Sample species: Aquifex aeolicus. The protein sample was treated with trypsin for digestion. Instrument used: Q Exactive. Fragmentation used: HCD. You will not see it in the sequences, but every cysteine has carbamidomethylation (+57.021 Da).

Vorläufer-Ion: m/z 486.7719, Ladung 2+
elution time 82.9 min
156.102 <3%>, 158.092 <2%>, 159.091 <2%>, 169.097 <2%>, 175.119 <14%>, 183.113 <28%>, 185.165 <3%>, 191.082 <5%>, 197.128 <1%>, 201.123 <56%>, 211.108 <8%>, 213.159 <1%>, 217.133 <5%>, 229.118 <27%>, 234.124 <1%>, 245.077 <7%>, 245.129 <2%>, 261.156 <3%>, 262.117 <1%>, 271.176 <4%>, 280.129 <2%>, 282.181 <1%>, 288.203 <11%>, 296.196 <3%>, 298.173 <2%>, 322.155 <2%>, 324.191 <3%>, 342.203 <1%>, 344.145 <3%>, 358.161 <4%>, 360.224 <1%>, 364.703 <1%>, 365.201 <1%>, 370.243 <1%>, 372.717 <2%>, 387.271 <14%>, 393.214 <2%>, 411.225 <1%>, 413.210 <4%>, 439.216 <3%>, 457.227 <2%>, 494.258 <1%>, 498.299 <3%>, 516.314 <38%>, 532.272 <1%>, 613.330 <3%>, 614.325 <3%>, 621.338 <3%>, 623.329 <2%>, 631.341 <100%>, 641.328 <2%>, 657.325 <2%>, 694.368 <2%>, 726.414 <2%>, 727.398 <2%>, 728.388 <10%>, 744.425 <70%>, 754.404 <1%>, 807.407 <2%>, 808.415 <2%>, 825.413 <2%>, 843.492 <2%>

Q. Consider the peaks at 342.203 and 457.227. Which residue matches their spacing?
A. The interval measures 115.024 and matches aspartate (D), residue mass 115.027.

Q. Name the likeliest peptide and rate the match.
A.
* EVIDEVLR - confident, 99%

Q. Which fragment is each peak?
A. 175.119 y1 +R, 288.203 y2 +L, 387.271 y3 +V, 516.314 y4 +E, 631.341 y5 +D, 744.425 y6 +I, 372.717 y6^2+, 843.492 y7 +V, 229.118 b2 +EV, 342.203 b3 +I, 457.227 b4 +D, 158.092 y1-17, 271.176 y2-17, 370.243 y3-17, 498.299 y4-18, 613.330 y5-18, 726.414 y6-18, 727.398 y6-17, 211.108 b2-18, 324.191 b3-18, 439.216 b4-18, 201.123 a2, 185.165 internal VI-28, 213.159 internal VI, 245.077 internal DE, 344.145 internal DEV, 358.161 internal IDE

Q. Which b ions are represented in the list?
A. b2, b3 and b4.